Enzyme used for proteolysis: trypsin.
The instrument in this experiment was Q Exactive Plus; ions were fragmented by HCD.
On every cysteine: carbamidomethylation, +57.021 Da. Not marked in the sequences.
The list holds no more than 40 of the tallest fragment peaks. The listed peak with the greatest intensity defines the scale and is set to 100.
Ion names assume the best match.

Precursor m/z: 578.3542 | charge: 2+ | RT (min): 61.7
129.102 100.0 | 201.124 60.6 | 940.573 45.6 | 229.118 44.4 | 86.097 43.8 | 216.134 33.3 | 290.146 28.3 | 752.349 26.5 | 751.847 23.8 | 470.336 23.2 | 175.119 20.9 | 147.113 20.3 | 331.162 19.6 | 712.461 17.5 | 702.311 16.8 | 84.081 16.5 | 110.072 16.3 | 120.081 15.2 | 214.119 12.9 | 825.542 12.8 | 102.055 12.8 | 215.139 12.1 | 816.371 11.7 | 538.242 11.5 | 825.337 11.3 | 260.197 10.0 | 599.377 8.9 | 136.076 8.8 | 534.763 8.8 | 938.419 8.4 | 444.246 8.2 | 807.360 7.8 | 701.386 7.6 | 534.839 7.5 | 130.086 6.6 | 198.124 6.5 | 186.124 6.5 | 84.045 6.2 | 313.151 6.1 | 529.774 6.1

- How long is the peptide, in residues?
  Length: 10 residues.

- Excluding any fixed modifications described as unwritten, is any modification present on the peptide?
  No modification to report.

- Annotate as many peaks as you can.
  147.113 y1 +K | 260.197 y2 +L | 470.336 y4 +PI | 599.377 y5 +E | 712.461 y6 +I | 825.542 y7 +I | 940.573 y8 +D | 534.839 y9²⁺ +K | 216.134 b2 +SK | 331.162 b3 +D | 444.246 b4 +I | 129.102 y1-H2O | 130.086 y1-NH3 | 198.124 b2-H2O | 313.151 b3-H2O | 84.045 imm E-H2O | 84.081 imm K-NH3 | 86.097 imm L/I | 102.055 imm E

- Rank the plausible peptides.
  SKDIIEPILK [almost certain]